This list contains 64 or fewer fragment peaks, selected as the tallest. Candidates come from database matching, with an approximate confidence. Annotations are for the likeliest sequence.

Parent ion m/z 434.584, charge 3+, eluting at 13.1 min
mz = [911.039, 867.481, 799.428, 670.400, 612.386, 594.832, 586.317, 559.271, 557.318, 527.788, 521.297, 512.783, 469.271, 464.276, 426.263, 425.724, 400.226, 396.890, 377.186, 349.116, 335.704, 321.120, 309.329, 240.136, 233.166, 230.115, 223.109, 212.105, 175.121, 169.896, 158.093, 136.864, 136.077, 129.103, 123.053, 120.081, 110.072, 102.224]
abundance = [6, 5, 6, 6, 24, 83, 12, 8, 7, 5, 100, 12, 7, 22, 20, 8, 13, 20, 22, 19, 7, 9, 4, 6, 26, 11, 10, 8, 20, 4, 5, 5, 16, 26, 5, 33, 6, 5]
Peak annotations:
| m/z | ion |
|---|---|
| 175.121 | y1 +R |
| 557.318 | y4 +PRE |
| 670.400 | y5 +I |
| 335.704 | y5++ |
| 400.226 | y6++ +E |
| 464.276 | y7++ +K |
| 521.297 | y8++ +N |
| 594.832 | y9++ +F |
| 396.890 | y9+++ |
| 158.093 | y1-NH3 |
| 512.783 | y8-NH3++ |
| 586.317 | y9-NH3++ |
| 233.166 | a2 |
| 120.081 | imm F |
Candidate: LFNKEIPRER (very strong)
PTMs: none
Theoretical neutral mass: 1300.7252 Da
Backbone bonds with an ion: 7 of 9
From protein: Serine/threonine protein kinase (SAMN02745219_01084, A0A1M6E0S9)
Position in protein: 679-688
Stretches of unproven order: P7-E9

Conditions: The sample analysed here came from Desulfofundulus sp. TPOSR. Peptides were produced with trypsin as the protease. Precursors were fragmented using HCD; instrument: Orbitrap Exploris 480.